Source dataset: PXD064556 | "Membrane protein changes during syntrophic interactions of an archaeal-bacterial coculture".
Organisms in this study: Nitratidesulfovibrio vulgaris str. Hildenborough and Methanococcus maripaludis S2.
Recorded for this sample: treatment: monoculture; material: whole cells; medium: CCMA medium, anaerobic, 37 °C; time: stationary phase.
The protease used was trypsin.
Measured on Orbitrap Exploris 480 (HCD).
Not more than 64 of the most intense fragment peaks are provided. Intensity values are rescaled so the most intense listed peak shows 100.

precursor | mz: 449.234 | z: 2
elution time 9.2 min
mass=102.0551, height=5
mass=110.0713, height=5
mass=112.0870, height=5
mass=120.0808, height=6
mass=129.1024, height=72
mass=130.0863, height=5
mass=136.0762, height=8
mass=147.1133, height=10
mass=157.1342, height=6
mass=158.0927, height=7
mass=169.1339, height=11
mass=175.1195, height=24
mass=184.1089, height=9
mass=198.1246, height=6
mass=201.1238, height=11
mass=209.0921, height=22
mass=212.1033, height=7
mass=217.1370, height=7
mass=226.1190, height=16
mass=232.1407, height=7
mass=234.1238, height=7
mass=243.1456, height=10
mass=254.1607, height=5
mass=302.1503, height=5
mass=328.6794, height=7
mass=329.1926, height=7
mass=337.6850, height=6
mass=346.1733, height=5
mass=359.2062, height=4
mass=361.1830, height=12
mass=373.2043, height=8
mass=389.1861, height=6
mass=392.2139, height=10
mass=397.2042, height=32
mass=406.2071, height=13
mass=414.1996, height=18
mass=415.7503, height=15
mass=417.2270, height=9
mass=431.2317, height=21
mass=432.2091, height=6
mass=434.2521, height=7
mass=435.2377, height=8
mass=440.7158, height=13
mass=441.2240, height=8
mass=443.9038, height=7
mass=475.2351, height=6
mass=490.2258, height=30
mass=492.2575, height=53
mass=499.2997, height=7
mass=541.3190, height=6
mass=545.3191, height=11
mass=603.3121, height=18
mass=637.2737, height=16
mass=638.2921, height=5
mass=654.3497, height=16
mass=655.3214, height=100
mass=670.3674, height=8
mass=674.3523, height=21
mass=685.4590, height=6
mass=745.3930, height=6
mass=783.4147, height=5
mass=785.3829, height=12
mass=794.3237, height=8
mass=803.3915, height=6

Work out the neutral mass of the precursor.
A neutral mass of 896.453 Da follows from (m/z − 1.00728) × 2.

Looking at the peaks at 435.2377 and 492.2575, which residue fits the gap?
The step is 57.0198; glycine (G) has residue mass 57.0215 and matches it.

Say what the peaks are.
175.12 is y1 +R, 435.24 is y3 +PY, 492.26 is y4 +G, 655.32 is y5 +Y, 783.41 is y6 +K, 392.21 is y6²⁺, 243.15 is b2 +NK, 406.21 is b3 +Y, 158.09 is y1-NH3, 475.24 is y4-NH3, 638.29 is y5-NH3, 226.12 is b2-NH3, 389.19 is b3-NH3, 440.72 is precursor-NH3²⁺, 112.09 is immonium R-NH3, 136.08 is immonium Y

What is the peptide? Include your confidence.
1. NKYGPYR [99%]
Looks chimeric with: RPYKEALEEGR/3 at m/z 449.91, with 232.14 is y2, 254.16 is b2, 361.18 is y3, 417.23 is b3, 490.23 is y4, 545.32 is b4, 603.31 is y5, 674.35 is y6, 803.39 is y7